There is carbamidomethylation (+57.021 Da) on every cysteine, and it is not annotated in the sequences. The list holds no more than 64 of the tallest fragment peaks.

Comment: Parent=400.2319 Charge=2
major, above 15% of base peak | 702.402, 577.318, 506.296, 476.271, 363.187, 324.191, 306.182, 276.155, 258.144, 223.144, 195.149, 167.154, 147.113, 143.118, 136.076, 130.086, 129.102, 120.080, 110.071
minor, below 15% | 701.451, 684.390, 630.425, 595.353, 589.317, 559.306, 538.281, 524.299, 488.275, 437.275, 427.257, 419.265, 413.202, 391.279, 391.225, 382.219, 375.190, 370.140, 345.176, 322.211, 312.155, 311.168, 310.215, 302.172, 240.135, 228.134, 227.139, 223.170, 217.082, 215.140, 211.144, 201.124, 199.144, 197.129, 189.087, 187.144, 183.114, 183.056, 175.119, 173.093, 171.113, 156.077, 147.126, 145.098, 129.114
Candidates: {"LID[-18.0106]LSEK": "very likely"}
Formula: C36H62N8O12 | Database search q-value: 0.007 | Neutral mass: 798.449 Da
Interpreted peaks:
* 129.102 = y1-H2O
* 130.086 = y1-NH3
* 147.113 = y1
* 258.144 = y2-H2O
* 276.155 = y2
* 306.182 = b3-H2O
* 324.191 = b3
* 345.176 = y3-H2O
* 363.187 = y3
* 391.225 = prec-H2O++
* 419.265 = b4-H2O
* 437.275 = b4
* 476.271 = y4
* 506.296 = b5-H2O

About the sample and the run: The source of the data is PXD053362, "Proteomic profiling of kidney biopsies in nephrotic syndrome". Sample species: Homo sapiens. Recorded for this sample: material: laser-microdissected kidney biopsy tissue (FFPE); clinical group: idiopathic nephrotic syndrome. Digest: trypsin. MS/MS on Orbitrap Exploris 480, fragmentation by HCD.